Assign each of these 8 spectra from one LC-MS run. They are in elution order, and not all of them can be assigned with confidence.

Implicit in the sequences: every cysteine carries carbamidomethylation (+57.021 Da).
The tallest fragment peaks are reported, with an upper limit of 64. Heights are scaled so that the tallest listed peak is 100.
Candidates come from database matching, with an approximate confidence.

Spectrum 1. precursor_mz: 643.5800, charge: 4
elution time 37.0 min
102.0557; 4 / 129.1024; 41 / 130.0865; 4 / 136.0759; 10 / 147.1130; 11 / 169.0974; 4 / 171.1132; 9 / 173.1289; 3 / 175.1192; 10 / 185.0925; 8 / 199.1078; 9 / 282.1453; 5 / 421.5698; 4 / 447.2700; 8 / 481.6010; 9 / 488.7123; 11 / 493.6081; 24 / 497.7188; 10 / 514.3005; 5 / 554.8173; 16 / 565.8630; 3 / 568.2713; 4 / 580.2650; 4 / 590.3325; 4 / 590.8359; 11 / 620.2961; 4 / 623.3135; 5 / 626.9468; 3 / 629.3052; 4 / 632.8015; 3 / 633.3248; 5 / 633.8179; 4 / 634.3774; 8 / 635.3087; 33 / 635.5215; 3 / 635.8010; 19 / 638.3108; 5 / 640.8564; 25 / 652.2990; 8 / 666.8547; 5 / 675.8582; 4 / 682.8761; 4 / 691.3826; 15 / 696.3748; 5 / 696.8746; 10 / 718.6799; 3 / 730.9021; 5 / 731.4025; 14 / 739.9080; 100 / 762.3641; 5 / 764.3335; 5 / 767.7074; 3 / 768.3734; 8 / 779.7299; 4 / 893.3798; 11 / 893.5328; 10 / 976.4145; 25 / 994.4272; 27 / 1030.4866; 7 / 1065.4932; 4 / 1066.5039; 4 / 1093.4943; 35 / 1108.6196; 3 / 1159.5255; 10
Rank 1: RYWEEETVPTTAGASPGPPRNKK [high]
Modifications: none
Precursor mass error: +1.2 ppm
Ions assigned: {"y15++": 739.9080, "y1-H2O": 129.1024, "b8": 1093.4943, "b7": 994.4272, "y13++": 640.8564, "b7-H2O": 976.4145, "y15+++": 493.6081, "y11++": 554.8173, "y14++": 691.3826, "y1": 147.1130, "b6": 893.3798, "b7-H2O++": 488.7123, "y8": 893.5328, "b7++": 497.7188, "imm(Y)": 136.0759, "internal PT": 199.1078, "internal PT-CO": 171.1132, "internal SP": 185.0925, "y8++": 447.2700, "b5": 764.3335, "y15-H2O++": 730.9021, "imm(E)": 102.0557, "y12++": 590.3325, "y1-NH3": 130.0865, "y11": 1108.6196}

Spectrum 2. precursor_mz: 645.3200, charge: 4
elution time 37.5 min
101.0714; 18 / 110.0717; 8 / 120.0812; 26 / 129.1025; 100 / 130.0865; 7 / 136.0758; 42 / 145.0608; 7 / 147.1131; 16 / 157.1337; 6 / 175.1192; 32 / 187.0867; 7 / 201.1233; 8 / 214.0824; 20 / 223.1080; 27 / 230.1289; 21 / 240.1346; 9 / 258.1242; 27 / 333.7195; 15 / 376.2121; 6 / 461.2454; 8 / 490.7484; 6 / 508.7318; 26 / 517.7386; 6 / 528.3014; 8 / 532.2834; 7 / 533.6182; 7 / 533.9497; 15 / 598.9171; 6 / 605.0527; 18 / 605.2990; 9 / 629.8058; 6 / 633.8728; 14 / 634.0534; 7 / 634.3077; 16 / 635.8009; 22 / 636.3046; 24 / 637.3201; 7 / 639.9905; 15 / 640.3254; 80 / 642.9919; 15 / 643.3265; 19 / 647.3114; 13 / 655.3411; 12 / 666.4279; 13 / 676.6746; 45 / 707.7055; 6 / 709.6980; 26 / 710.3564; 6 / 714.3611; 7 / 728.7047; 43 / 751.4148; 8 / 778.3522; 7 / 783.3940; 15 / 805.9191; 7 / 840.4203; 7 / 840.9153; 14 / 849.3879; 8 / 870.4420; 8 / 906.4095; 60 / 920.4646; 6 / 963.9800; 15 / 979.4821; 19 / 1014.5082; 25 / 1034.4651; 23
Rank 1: GSSYGVTSTESYKETLHKTM(+15.99)VTR [high]
Modifications: oxidation on M20
Precursor mass error: +5.0 ppm
Ions assigned: {"y17+++": 676.6746, "y19+++": 728.7047, "imm(Y)": 136.0758, "y1": 175.1192, "y18+++": 709.6980, "y17++": 1014.5082, "b3-H2O": 214.0824, "y16+++ isotope": 643.3265, "y16++": 963.9800, "y16+++": 642.9919, "imm(H)": 110.0717, "y6": 751.4148, "b2": 145.0608, "y15++": 920.4646, "y6++": 376.2121}

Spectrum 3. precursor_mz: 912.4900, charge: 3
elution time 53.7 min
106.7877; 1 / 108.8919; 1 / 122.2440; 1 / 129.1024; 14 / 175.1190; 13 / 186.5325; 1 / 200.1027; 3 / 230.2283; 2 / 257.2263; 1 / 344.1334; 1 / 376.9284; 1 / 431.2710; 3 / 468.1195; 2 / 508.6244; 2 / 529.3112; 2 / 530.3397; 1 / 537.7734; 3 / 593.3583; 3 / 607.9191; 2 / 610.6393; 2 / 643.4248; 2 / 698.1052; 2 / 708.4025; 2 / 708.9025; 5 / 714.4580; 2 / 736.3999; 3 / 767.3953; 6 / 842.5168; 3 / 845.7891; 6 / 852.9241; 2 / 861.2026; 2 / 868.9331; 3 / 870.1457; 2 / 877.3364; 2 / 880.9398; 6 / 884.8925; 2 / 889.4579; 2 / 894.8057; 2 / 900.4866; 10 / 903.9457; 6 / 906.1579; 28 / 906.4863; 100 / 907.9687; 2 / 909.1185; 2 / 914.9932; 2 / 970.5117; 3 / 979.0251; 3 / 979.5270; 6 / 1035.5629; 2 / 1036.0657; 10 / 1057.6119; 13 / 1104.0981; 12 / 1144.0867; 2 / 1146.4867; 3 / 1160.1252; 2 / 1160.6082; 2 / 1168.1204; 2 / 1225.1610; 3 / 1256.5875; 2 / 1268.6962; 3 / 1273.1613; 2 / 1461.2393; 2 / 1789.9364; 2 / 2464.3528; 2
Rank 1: QASIQHIQNAIDTEKSQQALVQKR via the M+1 peak [moderate]; QASIQ(+0.98)HIQNAIDTEKSQQALVQKR [very low]
A deamidated peptide is hard to tell from a heavier isotope of the unmodified one.
Ions assigned under the best match: {"b8": 906.4863, "precursor-H2O+++": 906.1579, "y1": 175.1190, "y9": 1057.6119, "y19++": 1104.0981, "y18++ isotope": 1036.0657, "y22+++": 845.7891, "y17++ isotope": 979.5270, "y12++ isotope": 708.9025, "y10++": 593.3583, "y17++": 979.0251, "y7": 842.5168, "b2": 200.1027, "b10-NH3++": 537.7734, "y17-NH3++": 970.5117, "y3": 431.2710, "y20++": 1168.1204, "y18++": 1035.5629, "y5": 643.4248, "b8-NH3": 889.4579, "b21-NH3++": 1144.0867, "y16++": 914.9932, "y12++": 708.4025, "y9++": 529.3112, "y6": 714.4580, "y4": 530.3397}

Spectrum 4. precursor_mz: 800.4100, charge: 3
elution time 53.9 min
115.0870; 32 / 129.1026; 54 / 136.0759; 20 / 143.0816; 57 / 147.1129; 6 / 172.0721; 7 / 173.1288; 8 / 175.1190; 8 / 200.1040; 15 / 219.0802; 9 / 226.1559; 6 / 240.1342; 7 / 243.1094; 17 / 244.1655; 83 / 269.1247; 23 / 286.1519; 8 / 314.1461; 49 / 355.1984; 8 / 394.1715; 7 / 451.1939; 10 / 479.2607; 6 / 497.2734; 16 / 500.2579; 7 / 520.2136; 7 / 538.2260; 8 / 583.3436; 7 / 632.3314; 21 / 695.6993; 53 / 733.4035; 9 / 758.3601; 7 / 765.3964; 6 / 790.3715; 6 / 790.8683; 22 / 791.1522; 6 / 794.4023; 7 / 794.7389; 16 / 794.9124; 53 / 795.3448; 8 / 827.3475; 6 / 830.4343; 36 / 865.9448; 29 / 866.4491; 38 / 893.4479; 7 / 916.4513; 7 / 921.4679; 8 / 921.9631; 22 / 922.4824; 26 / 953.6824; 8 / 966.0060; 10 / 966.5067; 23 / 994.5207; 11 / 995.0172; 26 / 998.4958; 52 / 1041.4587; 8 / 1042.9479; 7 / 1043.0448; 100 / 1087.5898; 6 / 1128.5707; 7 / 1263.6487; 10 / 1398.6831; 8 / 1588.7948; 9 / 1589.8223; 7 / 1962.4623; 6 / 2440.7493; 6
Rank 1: AAGNPGSLAAPIDHKPCSAPLEPK via the M+1 peak [high]
Modifications: only the fixed ones
Ions assigned: {"y20++": 1043.0448, "y2": 244.1655, "b2": 143.0816, "y1-H2O": 129.1026, "y14++": 794.9124, "y9": 998.4958, "b4": 314.1461, "y16++ isotope": 866.4491, "y15++": 830.4343, "a2": 115.0870, "y16++": 865.9448, "y17++": 922.4824, "y19++ isotope": 995.0172, "internal GNP": 269.1247, "y18++ isotope": 966.5067, "y11++": 632.3314, "internal AGN": 243.1094, "precursor-NH3+++ isotope": 794.7389, "internal PGSLAA": 497.2734, "b3": 200.1040, "y19++": 994.5207, "y18++": 966.0060, "y11": 1263.6487, "b6-NH3": 451.1939, "y14": 1588.7948, "y3-H2O": 355.1984, "a4": 286.1519, "b7-NH3": 538.2260, "y22++": 1128.5707, "internal AAP": 240.1342, "y5": 583.3436, "precursor-NH3+++": 794.4023, "internal GN": 172.0721, "b5-NH3": 394.1715, "y1": 147.1129, "y2-H2O": 226.1559}

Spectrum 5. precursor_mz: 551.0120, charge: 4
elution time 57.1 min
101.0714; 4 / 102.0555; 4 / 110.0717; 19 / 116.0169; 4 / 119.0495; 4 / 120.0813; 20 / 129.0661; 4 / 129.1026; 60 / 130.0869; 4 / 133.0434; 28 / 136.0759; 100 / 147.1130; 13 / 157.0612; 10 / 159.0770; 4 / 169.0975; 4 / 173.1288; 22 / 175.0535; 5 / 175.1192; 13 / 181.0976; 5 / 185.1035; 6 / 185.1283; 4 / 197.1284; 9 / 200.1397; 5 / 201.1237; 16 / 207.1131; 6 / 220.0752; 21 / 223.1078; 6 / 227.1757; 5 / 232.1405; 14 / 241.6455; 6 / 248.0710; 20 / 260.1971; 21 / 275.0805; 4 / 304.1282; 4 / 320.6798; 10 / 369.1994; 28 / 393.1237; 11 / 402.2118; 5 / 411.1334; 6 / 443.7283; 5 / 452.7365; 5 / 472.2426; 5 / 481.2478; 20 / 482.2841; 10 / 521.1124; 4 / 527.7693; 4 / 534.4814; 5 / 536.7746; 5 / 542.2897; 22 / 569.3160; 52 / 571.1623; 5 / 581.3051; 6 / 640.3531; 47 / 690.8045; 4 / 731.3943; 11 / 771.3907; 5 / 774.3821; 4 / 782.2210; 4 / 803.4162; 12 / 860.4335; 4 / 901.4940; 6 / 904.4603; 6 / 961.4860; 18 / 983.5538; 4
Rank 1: CSYCNNKLSLGTYASLHGR [very high]
Modifications: only the fixed ones
Precursor mass error: +1.6 ppm
Ions assigned: {"imm(Y)": 136.0759, "y5": 569.3160, "y6": 640.3531, "y3": 369.1994, "a1": 133.0434, "internal LS-CO": 173.1288, "a2": 220.0752, "y9++": 481.2478, "b2": 248.0710, "imm(H)": 110.0717, "y9": 961.4860, "internal LS": 201.1237, "y2": 232.1405, "y1": 175.1192, "y7": 803.4162, "b3-H2O": 393.1237, "y4": 482.2841, "y6++": 320.6798, "y11++": 581.3051, "b3": 411.1334, "y3++": 185.1035, "y8": 904.4603, "y4++": 241.6455, "b4": 571.1623, "y8++": 452.7365, "y9-H2O++": 472.2426, "y7++": 402.2118, "y8-H2O++": 443.7283, "b12-H2O++": 690.8045, "b6-NH3": 782.2210, "internal CN": 275.0805, "internal GT": 159.0770}

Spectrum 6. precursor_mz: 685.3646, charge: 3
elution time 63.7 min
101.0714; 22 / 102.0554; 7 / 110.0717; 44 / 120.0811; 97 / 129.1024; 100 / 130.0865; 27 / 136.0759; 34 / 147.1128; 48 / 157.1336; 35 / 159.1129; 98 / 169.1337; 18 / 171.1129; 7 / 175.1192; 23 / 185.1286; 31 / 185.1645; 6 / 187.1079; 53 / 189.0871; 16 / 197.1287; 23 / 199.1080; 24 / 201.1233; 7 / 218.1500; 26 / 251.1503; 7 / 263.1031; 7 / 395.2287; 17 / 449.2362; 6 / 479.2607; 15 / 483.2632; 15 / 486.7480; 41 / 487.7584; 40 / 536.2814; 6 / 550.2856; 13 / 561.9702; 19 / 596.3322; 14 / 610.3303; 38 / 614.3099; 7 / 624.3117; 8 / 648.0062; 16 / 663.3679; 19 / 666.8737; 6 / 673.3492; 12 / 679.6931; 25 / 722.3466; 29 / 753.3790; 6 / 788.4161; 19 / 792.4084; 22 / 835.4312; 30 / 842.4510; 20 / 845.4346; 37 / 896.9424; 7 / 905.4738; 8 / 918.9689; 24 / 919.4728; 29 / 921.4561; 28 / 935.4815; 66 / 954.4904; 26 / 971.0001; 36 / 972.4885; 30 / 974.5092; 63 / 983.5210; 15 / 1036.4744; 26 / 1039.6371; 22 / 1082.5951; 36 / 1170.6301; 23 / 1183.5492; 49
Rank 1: LAADGRGLQTVHINENFAK [very high]
Modifications: none
Precursor mass error: +0.7 ppm
Ions assigned: {"y1-H2O": 129.1024, "imm(F)": 120.0811, "y17++": 935.4815, "y1": 147.1128, "imm(H)": 110.0717, "y8++": 486.7480, "b12++": 610.3303, "b16++": 845.4346, "b11": 1082.5951, "y18++": 971.0001, "a2": 157.1336, "b2": 185.1286, "y8": 972.4885, "y7": 835.4312, "b17++ isotope": 919.4728, "y6": 722.3466, "y1-NH3": 130.0865, "b18++": 954.4904, "y2": 218.1500, "precursor-NH3+++": 679.6931, "b17++": 918.9689, "imm(Q)": 101.0714, "y15++": 842.4510, "b15++": 788.4161, "y4": 479.2607, "b10-H2O++": 483.2632, "b10": 983.5210, "b7-NH3": 624.3117, "y2-NH3": 201.1233, "imm(E)": 102.0554, "internal HI": 251.1503, "internal GL": 171.1129, "b13++": 666.8737, "y9++": 536.2814}

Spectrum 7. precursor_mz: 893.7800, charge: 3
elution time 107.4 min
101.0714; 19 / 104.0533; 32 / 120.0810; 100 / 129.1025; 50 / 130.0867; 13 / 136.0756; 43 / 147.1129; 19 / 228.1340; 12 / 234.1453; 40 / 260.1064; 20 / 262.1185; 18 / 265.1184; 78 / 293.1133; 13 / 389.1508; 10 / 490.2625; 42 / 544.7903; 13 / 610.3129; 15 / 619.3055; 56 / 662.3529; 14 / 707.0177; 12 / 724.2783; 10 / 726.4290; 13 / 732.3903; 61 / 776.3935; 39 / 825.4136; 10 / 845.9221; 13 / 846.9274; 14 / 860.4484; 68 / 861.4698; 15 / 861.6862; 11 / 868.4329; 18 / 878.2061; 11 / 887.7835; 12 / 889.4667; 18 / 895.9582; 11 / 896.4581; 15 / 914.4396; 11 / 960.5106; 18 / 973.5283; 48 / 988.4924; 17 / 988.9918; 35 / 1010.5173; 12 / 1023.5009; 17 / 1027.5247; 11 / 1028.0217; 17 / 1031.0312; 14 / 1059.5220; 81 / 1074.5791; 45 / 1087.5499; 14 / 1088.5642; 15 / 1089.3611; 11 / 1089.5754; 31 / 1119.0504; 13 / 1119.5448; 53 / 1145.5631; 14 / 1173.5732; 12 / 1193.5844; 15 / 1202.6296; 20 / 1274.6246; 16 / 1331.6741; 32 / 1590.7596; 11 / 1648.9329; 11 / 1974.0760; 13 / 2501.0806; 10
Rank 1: YAKDALNLAQMQ(+0.98)EQTLQLEQQSK [moderate]; YAKDALNLAQMQEQTLQLEQQSK via the M+1 peak [very low]
Ions assigned under the best match: {"y7": 860.4484, "y6": 732.3903, "y5": 619.3055, "y1-H2O": 129.1025, "y8": 973.5283, "y9": 1074.5791, "imm(Y)": 136.0756, "y4": 490.2625, "y2": 234.1453, "b7": 776.3935, "imm(M)": 104.0533, "y11": 1331.6741, "internal QM": 260.1064, "y10": 1202.6296, "imm(Q)": 101.0714, "y1": 147.1129, "b9": 960.5106, "b8": 889.4667, "b11++": 610.3129, "b10": 1088.5642, "b18++": 1031.0312, "b6": 662.3529, "y1-NH3": 130.0867, "b10++": 544.7903, "internal LN": 228.1340, "precursor-H2O+++": 887.7835, "internal QMQ(+0.98)": 389.1508}

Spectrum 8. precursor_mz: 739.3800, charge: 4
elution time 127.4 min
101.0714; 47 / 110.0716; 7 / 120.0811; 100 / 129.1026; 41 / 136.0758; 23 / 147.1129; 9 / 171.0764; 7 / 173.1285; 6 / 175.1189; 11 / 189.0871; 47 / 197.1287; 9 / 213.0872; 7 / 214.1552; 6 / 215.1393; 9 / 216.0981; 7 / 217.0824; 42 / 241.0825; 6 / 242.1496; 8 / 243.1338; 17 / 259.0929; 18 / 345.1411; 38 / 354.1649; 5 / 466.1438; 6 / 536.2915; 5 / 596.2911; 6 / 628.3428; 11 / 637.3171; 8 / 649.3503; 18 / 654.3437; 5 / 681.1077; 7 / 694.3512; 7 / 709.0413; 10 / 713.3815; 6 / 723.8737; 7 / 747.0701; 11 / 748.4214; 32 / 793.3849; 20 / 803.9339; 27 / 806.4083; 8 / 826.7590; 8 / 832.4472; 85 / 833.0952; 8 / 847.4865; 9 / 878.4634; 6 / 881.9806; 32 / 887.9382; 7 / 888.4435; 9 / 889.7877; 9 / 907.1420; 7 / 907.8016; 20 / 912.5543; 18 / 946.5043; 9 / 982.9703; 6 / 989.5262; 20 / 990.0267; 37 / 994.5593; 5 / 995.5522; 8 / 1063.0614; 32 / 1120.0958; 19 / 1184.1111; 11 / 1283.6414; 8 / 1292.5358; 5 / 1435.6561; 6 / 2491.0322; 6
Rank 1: SEQLEELFSQVGPVKQCFVVTEKGSK via the M+1 peak [high]
Modifications: only the fixed ones
Ions assigned: {"imm(F)": 120.0811, "y15++": 832.4472, "imm(Q)": 101.0714, "a2": 189.0871, "b2": 217.0824, "y1-H2O": 129.1026, "b3": 345.1411, "y18++ isotope": 990.0267, "y16++": 881.9806, "y7": 748.4214, "y19++": 1063.0614, "y14++": 803.9339, "y18++": 989.5262, "y6": 649.3503, "internal EE": 259.0929, "internal LE": 243.1338, "y19+++": 709.0413, "y1": 147.1129, "b23+++": 888.4435, "internal PV": 197.1287, "y8": 847.4865, "internal LE-CO": 215.1393, "internal QL": 242.1496, "internal SQ": 216.0981, "internal QL-CO": 214.1552, "internal EE-H2O": 241.0825, "y9": 994.5593, "y14+++": 536.2915}

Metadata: Sample from Homo sapiens. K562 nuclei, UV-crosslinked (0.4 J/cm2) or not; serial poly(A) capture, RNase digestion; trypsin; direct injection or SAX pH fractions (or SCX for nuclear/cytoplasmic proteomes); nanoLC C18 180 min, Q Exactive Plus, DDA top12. Conditions of this sample: strain: K562; material: nuclear fraction; extract: total protein; method: nanoLC-MS/MS Q Exactive Plus, data-dependent; fraction: unfractionated. enzyme=trypsin. Fragmented by HCD.